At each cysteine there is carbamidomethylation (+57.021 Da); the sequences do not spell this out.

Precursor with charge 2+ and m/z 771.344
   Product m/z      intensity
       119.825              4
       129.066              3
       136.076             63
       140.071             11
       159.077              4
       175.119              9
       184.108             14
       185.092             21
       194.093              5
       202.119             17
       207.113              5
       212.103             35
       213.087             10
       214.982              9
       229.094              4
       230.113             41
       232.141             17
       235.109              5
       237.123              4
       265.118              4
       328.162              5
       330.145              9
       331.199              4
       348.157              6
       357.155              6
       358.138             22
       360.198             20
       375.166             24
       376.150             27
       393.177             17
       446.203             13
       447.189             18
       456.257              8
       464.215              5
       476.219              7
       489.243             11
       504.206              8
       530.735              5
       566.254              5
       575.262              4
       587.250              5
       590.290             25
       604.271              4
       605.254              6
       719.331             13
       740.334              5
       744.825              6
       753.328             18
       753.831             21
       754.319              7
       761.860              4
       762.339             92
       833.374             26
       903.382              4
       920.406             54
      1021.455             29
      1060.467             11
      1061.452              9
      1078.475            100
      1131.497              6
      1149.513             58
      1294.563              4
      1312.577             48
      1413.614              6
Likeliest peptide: QTYAGTSNETEQGR
Confidence: 99%
Modified residues: none | Chemical formula: C61H96N20O27 | Backbone bonds with an ion: 13 of 13 | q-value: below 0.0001
Marked peaks: y1 (175.119) | y2 (232.141) | y3 (360.198) | y4 (489.243) | y5 (590.290) | y6 (719.331) | y7 (833.374) | y8 (920.406) | y9 (1021.455) | y10 (1078.475) | y11 (1149.513) | y11++ (575.262) | y12 (1312.577) | y13 (1413.614) | b2 (230.113) | b3 (393.177) | b4 (464.215) | y8-NH3 (903.382) | y10-H2O (1060.467) | y10-NH3 (1061.452) | y10-H2O++ (530.735) | y11-H2O (1131.497) | y11-H2O++ (566.254) | y12-H2O (1294.563) | b2-H2O (212.103) | b2-NH3 (213.087) | b3-H2O (375.166) | b3-NH3 (376.150) | b4-H2O (446.203) | b4-NH3 (447.189) | b5-NH3 (504.206) | b6-H2O (604.271) | b6-NH3 (605.254) | a2 (202.119) | precursor-H2O++ (762.339) | AG internal (129.066) | GT internal (159.077) | YA-CO internal (207.113) | YA internal (235.109) | TY-CO internal (237.123) | TY internal (265.118) | Imm-Y (136.076)

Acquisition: The sample material stems from Ectocarpus siliculosus. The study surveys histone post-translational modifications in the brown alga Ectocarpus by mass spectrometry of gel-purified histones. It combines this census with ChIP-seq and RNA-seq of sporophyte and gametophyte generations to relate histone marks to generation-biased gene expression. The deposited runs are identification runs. The sample: strain: Ec32; material: histones from isolated nuclei; extract: acid-extracted histones, SDS-PAGE gel band, protease digest. For digestion, trypsin was used. Setup: Q Exactive HF-X, HCD.